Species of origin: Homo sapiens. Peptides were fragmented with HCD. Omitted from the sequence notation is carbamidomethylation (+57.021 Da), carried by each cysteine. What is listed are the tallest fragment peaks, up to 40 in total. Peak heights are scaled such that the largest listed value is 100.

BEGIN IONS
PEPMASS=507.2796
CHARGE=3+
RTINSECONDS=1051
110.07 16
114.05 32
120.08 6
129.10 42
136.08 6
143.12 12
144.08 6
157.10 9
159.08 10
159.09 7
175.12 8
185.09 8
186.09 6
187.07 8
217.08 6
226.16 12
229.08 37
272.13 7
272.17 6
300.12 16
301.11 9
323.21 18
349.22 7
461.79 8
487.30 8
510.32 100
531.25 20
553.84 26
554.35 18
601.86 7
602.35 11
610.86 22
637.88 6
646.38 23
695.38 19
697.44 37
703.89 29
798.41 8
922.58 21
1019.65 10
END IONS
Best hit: (ac)-ADANSPPKPLSKPR
Posterior probability: 99%
Could also be: -
Formula: C66H110N20O21
Calculated mass: 1518.8154 Da
Precursor mass error: +1.0 ppm
Share of listed intensity explained: 76%
Bonds covered: 10 of 13
Protein match: DNA (cytosine-5)-methyltransferase 1 (DNMT1, P26358)
Location: 123-136
Organism: Homo sapiens
Precursor neutral mass: 1518.817 Da
Residues the ladder does not order: P7-K8, P9-L10, S11-K12
Assigned peaks: {"175.12": "y1", "272.17": "y2", "487.30": "y4", "697.44": "y6", "349.22": "y6++", "922.58": "y8", "461.79": "y8++", "1019.65": "y9", "510.32": "y9++", "553.84": "y10++", "610.86": "y11++", "646.38": "y12++", "703.89": "y13++", "114.05": "b1", "229.08": "b2", "300.12": "b3", "602.35": "y11-NH3++", "695.38": "y13-NH3++", "272.13": "a3", "157.10": "int(SP-CO)", "159.08": "int(DA-CO)", "185.09": "int(SP)", "186.09": "int(AN)", "187.07": "int(DA)", "226.16": "int(PK)", "301.11": "int(DAN)", "323.21": "int(PPK)"}